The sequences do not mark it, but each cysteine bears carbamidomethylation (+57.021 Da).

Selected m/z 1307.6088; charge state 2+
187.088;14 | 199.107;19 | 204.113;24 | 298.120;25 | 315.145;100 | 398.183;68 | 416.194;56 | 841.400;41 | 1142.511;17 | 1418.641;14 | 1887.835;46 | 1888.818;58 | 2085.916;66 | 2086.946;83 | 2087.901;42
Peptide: WQTLPTPTGDVFEWDESSTYVR
Probability correct: 90%
Mods: none; Chemical formula: C119H168N28O39; Calculated monoisotopic mass: 2613.2023 Da; Explained intensity: 67%; Cleavages seen: 7 of 21; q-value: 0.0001; Precursor neutral mass: 2613.203 Da
Interpreted peaks:
199.107 → int. PT
298.120 → b2-NH3
315.145 → b2
398.183 → b3-H2O
416.194 → b3
841.400 → y7
1142.511 → y9
1418.641 → y11
1887.835 → y16
2085.916 → y18

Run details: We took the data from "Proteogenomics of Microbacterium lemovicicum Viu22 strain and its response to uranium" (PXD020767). Species of origin: Microbacterium sp. LEw-1055. The sample: strain: Viu22. Proteins were digested with trypsin. Mass spectrometer used: Q Exactive HF.